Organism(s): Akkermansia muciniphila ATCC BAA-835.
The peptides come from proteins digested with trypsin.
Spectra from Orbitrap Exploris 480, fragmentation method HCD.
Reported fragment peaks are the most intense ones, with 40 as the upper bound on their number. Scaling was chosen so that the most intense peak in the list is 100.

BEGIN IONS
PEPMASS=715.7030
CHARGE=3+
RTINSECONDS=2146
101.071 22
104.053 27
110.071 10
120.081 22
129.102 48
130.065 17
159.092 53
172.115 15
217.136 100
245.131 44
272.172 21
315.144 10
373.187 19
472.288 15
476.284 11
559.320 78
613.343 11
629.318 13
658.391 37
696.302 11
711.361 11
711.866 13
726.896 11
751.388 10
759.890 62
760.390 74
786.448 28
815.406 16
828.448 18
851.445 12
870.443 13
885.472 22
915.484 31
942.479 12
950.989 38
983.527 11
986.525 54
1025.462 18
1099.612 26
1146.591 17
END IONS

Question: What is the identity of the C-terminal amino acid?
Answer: R, that is, arginine.

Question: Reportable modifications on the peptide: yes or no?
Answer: No.

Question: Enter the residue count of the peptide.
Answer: 18 residues long.

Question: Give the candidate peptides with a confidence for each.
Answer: MIMNWQNKIAEQVSSIPR - 99%

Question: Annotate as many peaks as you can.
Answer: y(2) = 272.172 | y(4) = 472.288 | y(5) = 559.320 | y(6) = 658.391 | y(7) = 786.448 | y(8) = 915.484 | y(9) = 986.525 | y(10) = 1099.612 | y(14)^2+ = 828.448 | y(15)^2+ = 885.472 | y(16)^2+ = 950.989 | b(2) = 245.131 | y(13)-NH3^2+ = 726.896 | y(16)-NH3^2+ = 942.479 | a(2) = 217.136 | int. WQ = 315.144 | imm(Q) = 101.071 | imm(M) = 104.053 | imm(W) = 159.092
Looks chimeric with: FKDSMSITDWQPFQYLEQHGSKGK [z=4] - y(5) = 476.284 | y(6) = 613.343 | b(6) = 696.302 | y(8) = 870.443 | y(9) = 983.527 | b(9) = 1025.462 | y(10) = 1146.591